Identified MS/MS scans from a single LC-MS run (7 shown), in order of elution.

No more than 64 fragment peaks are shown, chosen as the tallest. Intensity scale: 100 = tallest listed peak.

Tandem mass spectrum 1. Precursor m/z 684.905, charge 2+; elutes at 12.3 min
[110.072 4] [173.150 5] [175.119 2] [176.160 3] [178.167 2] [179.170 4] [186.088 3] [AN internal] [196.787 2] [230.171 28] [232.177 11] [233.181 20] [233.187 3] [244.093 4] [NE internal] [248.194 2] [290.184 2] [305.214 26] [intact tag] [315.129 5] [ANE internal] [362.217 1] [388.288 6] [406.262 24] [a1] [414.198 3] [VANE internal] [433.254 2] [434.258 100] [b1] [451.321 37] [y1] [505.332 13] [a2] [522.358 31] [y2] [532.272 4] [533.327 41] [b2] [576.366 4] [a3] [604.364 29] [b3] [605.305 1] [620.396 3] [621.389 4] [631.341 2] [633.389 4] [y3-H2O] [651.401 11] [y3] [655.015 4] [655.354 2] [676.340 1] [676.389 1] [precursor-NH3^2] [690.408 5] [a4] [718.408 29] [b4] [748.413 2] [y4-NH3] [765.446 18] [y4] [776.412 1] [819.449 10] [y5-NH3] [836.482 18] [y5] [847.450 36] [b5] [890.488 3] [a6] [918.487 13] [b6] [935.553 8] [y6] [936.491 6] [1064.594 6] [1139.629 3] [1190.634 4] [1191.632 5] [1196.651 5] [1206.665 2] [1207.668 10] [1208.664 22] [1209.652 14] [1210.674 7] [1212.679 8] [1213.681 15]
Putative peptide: (tmtpro)-EVANEAK(tmtpro)
Probability correct: 99%

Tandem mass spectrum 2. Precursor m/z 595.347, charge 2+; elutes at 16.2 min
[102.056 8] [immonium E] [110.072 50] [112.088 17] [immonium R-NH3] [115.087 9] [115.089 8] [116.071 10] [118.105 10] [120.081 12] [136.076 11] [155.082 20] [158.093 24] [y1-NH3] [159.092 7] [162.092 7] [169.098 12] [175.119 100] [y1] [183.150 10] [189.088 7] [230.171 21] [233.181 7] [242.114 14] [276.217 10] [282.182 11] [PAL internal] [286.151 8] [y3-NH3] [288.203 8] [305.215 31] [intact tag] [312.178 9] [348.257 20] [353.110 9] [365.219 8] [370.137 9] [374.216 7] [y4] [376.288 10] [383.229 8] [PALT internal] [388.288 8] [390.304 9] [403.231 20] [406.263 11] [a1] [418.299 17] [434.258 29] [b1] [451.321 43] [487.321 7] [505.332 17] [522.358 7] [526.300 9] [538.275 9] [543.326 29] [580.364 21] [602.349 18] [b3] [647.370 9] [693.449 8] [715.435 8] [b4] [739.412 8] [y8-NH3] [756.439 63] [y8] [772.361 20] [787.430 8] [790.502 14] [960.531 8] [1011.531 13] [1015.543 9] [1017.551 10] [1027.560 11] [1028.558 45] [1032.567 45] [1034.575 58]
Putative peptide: (tmtpro)-EPALTAAGR
Probability correct: 99%

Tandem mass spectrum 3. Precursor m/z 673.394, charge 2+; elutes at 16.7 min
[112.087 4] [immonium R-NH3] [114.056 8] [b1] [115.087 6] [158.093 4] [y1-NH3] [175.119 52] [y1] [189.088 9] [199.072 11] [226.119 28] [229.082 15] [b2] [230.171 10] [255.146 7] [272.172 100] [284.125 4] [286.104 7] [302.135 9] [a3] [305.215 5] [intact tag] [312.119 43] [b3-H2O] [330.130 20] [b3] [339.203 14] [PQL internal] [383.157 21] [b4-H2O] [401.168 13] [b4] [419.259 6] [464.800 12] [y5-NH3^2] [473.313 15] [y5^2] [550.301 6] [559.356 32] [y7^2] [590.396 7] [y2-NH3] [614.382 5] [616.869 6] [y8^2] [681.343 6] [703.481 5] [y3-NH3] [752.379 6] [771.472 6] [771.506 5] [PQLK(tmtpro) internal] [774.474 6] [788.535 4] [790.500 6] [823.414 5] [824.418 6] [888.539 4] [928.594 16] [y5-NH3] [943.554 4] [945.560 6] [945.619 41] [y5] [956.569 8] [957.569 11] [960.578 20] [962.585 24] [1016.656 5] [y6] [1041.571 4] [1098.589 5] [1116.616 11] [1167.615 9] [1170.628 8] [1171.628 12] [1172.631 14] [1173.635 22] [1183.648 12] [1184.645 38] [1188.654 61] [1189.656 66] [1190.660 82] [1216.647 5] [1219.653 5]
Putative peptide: (ac)-ADTAPQLK(tmtpro)R
Probability correct: 99%

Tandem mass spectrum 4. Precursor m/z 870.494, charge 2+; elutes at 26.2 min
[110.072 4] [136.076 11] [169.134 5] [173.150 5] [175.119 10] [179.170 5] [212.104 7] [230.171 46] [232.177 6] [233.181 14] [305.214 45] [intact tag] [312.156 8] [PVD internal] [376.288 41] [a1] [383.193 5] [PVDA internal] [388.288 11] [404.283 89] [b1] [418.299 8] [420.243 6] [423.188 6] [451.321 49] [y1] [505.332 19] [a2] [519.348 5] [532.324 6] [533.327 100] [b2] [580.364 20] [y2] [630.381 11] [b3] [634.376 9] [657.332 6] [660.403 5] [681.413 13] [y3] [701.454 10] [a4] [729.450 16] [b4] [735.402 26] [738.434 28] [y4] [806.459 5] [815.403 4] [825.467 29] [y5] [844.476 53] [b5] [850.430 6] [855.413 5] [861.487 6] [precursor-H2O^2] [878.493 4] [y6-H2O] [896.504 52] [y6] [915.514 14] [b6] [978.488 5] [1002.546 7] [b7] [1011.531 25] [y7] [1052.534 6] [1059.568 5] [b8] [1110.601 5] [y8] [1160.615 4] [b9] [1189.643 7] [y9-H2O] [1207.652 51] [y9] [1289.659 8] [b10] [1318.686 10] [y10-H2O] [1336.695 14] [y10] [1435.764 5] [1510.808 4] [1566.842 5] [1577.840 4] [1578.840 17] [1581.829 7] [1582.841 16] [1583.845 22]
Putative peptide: (tmtpro)-VEPVDASGTEK(tmtpro)
Probability correct: 99%

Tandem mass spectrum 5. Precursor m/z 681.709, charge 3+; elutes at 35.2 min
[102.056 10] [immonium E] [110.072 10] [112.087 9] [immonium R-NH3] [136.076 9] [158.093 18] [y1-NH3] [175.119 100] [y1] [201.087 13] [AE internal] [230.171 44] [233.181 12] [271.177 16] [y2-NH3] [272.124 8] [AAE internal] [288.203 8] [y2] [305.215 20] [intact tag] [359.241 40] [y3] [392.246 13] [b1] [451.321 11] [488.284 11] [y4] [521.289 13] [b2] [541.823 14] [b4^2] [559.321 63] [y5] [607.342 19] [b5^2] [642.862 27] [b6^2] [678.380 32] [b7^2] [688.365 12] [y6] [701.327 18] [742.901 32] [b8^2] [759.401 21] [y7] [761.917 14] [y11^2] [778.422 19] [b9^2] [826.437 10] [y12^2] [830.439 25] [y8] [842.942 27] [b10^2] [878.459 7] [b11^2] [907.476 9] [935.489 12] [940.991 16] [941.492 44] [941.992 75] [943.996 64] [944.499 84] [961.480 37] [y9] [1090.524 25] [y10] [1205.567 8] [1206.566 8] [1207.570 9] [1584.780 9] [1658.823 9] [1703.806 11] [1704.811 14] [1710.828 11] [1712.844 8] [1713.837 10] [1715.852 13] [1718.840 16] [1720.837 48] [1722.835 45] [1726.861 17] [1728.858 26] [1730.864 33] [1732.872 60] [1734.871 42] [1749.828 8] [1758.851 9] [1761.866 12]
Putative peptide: (tmtpro)-SEK(tmtpro)EMAAEAEALR
Probability correct: 99%

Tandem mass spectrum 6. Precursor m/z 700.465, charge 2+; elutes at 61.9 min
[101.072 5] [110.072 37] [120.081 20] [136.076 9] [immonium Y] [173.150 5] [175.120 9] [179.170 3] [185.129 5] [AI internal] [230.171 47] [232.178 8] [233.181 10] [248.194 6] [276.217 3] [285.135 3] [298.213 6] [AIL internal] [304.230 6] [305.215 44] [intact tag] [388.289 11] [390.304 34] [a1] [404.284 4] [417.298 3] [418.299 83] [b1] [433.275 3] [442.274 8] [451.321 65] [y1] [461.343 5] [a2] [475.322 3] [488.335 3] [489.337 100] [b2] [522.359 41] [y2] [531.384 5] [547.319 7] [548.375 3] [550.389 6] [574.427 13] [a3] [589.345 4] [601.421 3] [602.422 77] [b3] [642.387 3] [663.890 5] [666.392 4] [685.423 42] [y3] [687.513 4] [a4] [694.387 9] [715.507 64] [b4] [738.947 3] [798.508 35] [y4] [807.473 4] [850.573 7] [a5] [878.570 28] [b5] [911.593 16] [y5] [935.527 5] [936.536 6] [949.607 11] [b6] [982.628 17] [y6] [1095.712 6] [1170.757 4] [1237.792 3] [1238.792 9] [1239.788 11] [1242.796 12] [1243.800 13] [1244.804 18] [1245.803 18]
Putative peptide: (tmtpro)-LAILYAK(tmtpro)
Probability correct: 99%

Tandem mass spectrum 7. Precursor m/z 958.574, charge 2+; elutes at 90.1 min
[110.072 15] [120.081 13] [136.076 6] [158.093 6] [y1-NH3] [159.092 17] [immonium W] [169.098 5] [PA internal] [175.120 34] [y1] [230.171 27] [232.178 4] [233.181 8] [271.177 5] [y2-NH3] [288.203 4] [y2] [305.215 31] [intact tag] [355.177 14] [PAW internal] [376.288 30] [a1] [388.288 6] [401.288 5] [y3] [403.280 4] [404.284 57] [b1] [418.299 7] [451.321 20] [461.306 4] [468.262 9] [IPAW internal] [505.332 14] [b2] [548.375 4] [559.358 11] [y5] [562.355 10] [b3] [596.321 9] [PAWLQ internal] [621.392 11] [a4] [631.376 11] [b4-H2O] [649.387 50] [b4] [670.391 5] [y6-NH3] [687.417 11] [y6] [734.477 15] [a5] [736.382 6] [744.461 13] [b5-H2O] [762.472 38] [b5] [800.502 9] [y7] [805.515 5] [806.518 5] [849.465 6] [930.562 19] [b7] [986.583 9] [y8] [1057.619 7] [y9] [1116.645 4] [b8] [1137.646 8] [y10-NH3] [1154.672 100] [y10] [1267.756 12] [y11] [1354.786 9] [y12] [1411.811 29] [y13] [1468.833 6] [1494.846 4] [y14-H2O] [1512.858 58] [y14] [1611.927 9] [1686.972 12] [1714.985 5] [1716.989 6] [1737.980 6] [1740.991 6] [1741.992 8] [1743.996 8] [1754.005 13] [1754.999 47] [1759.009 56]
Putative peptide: (tmtpro)-VTGSIPAWLQGTLLR
Probability correct: 99%

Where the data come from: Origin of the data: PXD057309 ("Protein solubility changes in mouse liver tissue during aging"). Organism of origin: Mus musculus. Experimental condition: run type: fraction series; material: liver; fraction: 22. The digesting enzyme was trypsin. Instrument and fragmentation method: Orbitrap Exploris 480, HCD.